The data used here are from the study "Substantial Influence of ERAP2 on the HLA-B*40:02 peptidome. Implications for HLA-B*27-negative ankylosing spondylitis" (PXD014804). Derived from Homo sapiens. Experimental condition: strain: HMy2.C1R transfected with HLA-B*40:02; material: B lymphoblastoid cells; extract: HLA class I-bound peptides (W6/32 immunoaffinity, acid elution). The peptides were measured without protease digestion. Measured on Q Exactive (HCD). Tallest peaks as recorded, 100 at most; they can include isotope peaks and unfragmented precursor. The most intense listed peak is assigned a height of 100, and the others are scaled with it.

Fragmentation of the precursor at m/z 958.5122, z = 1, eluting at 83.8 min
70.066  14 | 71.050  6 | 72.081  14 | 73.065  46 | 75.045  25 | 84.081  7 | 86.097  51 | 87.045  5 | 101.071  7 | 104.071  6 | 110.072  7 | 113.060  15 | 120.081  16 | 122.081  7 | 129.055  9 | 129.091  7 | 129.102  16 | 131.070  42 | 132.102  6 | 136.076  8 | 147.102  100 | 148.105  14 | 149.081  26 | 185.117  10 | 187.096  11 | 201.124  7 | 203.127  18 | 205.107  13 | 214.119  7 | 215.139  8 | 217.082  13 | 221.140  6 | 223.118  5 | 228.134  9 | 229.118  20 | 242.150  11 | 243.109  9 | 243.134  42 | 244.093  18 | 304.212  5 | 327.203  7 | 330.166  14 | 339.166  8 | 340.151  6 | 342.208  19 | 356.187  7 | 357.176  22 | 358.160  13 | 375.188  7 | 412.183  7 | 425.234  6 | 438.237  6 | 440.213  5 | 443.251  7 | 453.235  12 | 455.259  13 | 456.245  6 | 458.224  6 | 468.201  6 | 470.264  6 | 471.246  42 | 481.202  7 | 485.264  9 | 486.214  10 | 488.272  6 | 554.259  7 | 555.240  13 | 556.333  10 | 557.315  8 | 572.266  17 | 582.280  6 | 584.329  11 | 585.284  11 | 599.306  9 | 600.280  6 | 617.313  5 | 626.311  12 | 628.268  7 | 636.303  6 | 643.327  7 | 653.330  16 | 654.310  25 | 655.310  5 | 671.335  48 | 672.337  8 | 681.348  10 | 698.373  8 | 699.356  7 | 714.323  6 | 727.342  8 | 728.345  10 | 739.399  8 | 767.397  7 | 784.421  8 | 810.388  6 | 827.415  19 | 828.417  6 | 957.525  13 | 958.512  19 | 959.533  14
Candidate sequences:
1) IEVELNEI (confidence 99%)
Mods: none
Chemical formula: C42H71N9O16
Precursor mass error: +3.2 ppm
Share of listed intensity explained: 27%
Protein match: Nuclear pore complex protein Nup205 (NUP205, Q92621)
Protein positions: 687-694
Order taken from the database: I1-E2
Fragment assignments: immonium V = 72.081, immonium L/I = 86.097, y1 = 132.102, a2 = 215.139, b2 = 243.134, int. EVE-H2O = 340.151, y3-H2O = 357.176, int. EVE = 358.160, y3 = 375.188, a4 = 443.251, b4-H2O = 453.235, int. VELN = 456.245, y4-H2O = 470.264, b4 = 471.246, y4 = 488.272, a5 = 556.333, b5 = 584.329, y5-H2O = 599.306, y5 = 617.313, b6-NH3 = 681.348, b6 = 698.373, y6-NH3 = 699.356, b7-NH3 = 810.388, b7 = 827.415, b7 13C = 828.417, p = 958.512